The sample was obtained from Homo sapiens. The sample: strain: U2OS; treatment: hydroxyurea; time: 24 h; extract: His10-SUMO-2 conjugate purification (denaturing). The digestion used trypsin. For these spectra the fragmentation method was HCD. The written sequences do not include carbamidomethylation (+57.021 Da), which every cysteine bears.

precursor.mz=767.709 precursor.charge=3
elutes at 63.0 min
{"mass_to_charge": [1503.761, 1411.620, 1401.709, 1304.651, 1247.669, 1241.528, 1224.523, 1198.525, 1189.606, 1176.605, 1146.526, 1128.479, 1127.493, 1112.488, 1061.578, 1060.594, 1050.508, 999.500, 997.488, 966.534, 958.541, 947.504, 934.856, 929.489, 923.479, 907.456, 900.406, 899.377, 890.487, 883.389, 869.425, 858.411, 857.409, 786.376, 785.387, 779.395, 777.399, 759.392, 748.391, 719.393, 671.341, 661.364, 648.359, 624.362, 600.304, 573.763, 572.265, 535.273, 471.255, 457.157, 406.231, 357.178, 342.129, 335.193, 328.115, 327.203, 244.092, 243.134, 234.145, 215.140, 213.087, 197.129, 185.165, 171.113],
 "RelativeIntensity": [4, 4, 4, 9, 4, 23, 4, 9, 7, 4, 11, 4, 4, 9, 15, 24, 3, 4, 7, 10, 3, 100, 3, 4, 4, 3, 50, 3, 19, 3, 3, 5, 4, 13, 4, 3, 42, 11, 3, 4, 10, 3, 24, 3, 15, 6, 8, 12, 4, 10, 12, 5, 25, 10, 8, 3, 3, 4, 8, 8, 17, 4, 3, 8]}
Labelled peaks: 234.145: y2 +SK | 335.193: y3 +T | 406.231: y4 +A | 535.273: y5 +E | 648.359: y6 +L | 777.399: y7 +E | 890.487: y8 +I | 947.504: y9 +G | 1060.594: y10 +I | 1304.651: y12 +DE | 1401.709: y13 +P | 471.255: b4 | 600.304: b5 +E | 785.387: b7 +GQ | 900.406: b8 +D | 1112.488: b10 +PD | 1241.528: b11 +E | 1411.620: b13 +IG | 759.392: y7-H2O | 929.489: y9-H2O | 883.389: b8-NH3 | 171.113: int(IG) | 213.087: int(DP) | 215.140: int(EI-CO) | 243.134: int(EI) | 244.092: int(QD) | 328.115: int(DPD) | 342.129: int(PDE) | 457.157: int(DPDE)
Shortlist:
#1 [+43.0058]-AVKEEGQDPDEIGIELEATSK	secure, 99%
Mods: carbamylation on the N-terminus; Formula: C96H157N25O40; Monoisotopic mass: 2300.1020 Da; From protein: Scaffold attachment factor B2 (SAFB2, Q14151); Order taken from the database: A1-E4, G6-Q7, S20-K21